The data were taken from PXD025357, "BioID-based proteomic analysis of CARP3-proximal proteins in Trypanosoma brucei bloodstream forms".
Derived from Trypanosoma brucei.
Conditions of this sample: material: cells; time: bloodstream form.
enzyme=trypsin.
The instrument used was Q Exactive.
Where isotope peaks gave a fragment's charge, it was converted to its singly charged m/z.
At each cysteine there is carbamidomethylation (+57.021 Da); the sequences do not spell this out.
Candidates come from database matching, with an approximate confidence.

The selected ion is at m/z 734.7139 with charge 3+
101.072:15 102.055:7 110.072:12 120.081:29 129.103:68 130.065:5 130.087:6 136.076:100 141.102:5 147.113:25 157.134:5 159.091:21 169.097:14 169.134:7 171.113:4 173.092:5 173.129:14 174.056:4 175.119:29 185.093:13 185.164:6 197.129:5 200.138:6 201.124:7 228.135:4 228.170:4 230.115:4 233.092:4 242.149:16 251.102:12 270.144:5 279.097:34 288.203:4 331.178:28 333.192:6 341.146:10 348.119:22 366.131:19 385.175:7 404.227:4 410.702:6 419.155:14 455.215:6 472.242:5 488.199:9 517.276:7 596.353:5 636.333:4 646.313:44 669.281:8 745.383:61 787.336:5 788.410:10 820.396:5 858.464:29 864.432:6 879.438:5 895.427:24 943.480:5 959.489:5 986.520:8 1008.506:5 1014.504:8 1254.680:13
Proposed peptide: KVPSSTDVEATTQLVEDNLR
Reliability: 0.99
Also possible: nothing close
Elemental formula: C92H156N26O36
Calculated monoisotopic mass: 2201.1176 Da
Precursor mass error: +1.1 ppm
Intensity explained: 26%
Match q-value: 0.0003
Fragment annotation:
175.119	y(1)
288.203	y(2)
517.276	y(4)
646.313	y(5)
745.383	y(6)
858.464	y(7)
986.520	y(8)
228.170	b(2)
943.480	b(9)
472.242	b(9)^2
1014.504	b(10)
488.199	internal PSSTD
101.072	immonium Q
102.055	immonium E